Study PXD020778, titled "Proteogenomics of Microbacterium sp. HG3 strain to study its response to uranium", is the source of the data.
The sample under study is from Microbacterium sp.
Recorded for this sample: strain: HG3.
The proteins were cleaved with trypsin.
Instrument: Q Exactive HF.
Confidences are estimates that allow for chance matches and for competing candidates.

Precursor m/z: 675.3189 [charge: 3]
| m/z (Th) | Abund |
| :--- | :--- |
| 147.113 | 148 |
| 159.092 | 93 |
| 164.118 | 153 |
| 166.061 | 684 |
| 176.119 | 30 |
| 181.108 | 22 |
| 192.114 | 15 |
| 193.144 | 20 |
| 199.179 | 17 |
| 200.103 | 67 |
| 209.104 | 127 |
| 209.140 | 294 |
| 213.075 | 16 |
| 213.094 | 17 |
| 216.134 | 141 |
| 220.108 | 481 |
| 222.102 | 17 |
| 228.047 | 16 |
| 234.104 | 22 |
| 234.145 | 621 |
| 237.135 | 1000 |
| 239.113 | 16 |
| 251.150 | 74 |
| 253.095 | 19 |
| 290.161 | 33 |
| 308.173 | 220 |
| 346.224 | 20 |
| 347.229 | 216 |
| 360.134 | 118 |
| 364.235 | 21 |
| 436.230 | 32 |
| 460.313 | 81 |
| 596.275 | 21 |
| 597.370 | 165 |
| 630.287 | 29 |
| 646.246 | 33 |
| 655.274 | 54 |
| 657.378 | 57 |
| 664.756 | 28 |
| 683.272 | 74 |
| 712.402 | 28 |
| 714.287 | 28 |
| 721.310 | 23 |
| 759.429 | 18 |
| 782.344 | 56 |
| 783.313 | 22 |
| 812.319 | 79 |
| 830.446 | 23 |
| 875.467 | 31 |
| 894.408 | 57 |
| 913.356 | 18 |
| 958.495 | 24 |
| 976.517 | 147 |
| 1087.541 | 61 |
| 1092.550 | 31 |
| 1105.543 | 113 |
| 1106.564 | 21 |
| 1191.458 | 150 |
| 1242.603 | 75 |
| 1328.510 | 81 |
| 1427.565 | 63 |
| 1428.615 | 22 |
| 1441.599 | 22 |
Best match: VHAQC[+57.0215]WHETYDHLISK (confidence 99%)
PTMs: carbamidomethylation on C5
Calculated mass: 2022.9370 Da
Mass error: -1.1 ppm
Bond coverage: 13 of 15
Precursor neutral mass: 2022.935 Da
Order not fixed by the main ion series: V1-H2, C5-W6
Fragment ions:
mz,ion
237.135,b2
234.145,y2
209.140,a2
308.173,b3
347.229,y3
597.370,y5
147.113,y1
976.517,y8
216.134,y2-18
209.104,int(HA)
360.134,int(AQC[+57.0215])
1105.543,y9
159.092,Imm-W
460.313,y4
1242.603,y10
251.150,int(HL)
200.103,int(AQ)
1427.565,b11
1087.541,y9-18
894.408,y14^2
782.344,b6
290.161,b3-18
436.230,b4
875.467,y7
714.287,b11^2
712.402,y6
958.495,y8-18
181.108,int(HA-28)
364.235,int(HLI)
253.095,int(DH)